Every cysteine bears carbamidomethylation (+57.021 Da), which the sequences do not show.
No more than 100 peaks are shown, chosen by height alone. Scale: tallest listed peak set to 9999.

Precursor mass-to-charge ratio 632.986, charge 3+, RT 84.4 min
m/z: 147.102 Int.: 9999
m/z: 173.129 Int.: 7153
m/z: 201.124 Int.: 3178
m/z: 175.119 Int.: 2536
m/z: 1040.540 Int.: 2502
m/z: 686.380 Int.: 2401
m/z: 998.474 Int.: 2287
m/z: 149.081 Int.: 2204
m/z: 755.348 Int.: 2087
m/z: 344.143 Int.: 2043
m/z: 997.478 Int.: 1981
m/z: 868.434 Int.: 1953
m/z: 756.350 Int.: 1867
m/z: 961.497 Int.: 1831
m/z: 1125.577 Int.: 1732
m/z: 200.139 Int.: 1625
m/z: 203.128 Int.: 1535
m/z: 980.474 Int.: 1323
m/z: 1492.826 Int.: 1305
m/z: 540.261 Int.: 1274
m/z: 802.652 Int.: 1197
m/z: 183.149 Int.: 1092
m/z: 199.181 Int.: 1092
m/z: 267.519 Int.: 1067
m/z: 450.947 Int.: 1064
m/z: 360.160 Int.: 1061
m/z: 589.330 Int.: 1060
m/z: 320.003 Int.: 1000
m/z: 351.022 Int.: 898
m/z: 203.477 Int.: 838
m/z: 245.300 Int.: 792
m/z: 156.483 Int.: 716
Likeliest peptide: SLLDDLDKELNTYAMR
Reliability: 0.90
Close rivals: none
Modifications: none; Molecular formula: C81H133N21O29S; Explained intensity: 43%; From protein: Nucleolar protein 58 (MMYC01_210313, A0A175VP80); Location: 114-129; Organism: Madurella mycetomatis; Precursor neutral mass: 1895.936 Da; Specificity: one end was not made by the enzyme; Order not fixed by the main ion series: S1-L2, L3-D7, N11-T12, Y13-M15
Matched peaks: 175.119 y1, 540.261 y4, 755.348 y6, 868.434 y7, 997.478 y8, 1125.577 y9, 201.124 b2, 173.129 a2, 344.143 int LDD, 756.350 y6 13C, 998.474 y8 13C

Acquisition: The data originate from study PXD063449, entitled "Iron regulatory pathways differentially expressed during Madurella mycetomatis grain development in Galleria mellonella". organism=Madurella mycetomatis. The sample was digested using trypsin. Spectra were acquired by HCD fragmentation; the instrument was Q Exactive.